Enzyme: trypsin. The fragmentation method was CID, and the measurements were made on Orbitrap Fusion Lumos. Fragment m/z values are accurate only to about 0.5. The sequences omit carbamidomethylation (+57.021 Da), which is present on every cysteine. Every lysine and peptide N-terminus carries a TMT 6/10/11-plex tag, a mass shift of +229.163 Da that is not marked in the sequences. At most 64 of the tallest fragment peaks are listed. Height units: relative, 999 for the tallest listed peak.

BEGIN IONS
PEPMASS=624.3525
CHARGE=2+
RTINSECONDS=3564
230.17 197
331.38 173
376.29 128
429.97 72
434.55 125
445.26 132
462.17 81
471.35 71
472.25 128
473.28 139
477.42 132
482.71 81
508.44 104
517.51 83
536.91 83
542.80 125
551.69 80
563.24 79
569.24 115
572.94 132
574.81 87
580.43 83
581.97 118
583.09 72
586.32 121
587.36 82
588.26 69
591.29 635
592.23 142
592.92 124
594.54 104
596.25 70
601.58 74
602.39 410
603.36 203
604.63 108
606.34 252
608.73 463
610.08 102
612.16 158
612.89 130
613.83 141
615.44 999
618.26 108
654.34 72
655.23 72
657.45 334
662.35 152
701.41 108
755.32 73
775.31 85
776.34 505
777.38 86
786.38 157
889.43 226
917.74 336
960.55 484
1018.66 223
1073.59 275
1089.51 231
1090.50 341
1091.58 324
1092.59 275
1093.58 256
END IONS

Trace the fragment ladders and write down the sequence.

The precursor sits at m/z 624.3525 with charge 2+, so the neutral mass is 1246.690 Da.

Stepping through the y ions from the C-terminus, beginning from water plus a proton (19.018):
y(n) 472.25: +453.23 = a stretch of undetermined residues
y(n) 586.32: +114.07 = N
y(n) 657.45: +71.13 = A
y(n) 786.38: +128.93 = E
y(n) 917.74: +131.36 = M
Step from the last y ion to MH+: 329.96 = T with the terminal +229.16

b ladder, starting at 1.007 for a proton, read from the N-terminus:
b2 462.17: +461.16 = perhaps M + T, after taking off the terminal +229.16 (order unknown)
b3 591.29: +129.12 = E
b4 662.35: +71.06 = A
b5 776.34: +113.99 = N
b6 889.43: +113.09 = L/I
b7 960.55: +71.12 = A
b8 1073.59: +113.04 = L/I
From the last b ion to the whole peptide (MH+, less water): 156.10 = R

The peptide matched here is TMEANLALR; its mass is calculated as 1246.691 Da. The mass differences alone cannot distinguish L from I.

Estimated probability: 99%
Identified fragments: 472.25 = y4 | 586.32 = y5 | 657.45 = y6 | 786.38 = y7 | 917.74 = y8 | 462.17 = b2 | 591.29 = b3 | 662.35 = b4 | 776.34 = b5 | 889.43 = b6 | 960.55 = b7 | 1073.59 = b8 | 563.24 = a3 | 615.44 = p-H2O^2+ | 592.23 = b3 13C | 777.38 = b5 13C